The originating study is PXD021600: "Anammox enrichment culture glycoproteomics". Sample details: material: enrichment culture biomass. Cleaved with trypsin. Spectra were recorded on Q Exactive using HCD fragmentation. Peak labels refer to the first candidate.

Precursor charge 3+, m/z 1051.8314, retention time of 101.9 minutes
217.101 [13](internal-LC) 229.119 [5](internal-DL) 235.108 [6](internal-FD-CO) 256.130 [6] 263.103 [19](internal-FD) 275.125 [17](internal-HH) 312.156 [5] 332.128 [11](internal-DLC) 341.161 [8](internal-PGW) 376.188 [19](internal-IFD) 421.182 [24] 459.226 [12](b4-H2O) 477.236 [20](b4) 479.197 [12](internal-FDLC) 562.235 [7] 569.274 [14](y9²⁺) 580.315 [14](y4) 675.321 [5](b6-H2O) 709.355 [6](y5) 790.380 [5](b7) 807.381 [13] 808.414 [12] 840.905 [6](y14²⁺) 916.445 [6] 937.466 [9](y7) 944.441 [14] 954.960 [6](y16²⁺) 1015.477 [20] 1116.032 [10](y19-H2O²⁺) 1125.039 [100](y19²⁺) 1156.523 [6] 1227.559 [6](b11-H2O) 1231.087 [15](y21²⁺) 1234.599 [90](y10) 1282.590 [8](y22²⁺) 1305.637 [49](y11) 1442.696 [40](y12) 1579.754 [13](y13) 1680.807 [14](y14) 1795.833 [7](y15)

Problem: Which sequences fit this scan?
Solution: TIFDLCPDPGWLDTHHAPAEEVEYIER [very strong, 99%]

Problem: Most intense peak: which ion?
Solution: m/z 1125.039, ion y19²⁺, the last 19 residues (PGWLDTHHAPAEEVEYIER), charge 2+.

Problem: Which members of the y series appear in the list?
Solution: y4, y5, y7, y9, y10, y11, y12, y13, y14, y15, y16, y19, y21 and y22.

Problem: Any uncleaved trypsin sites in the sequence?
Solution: The peptide contains none.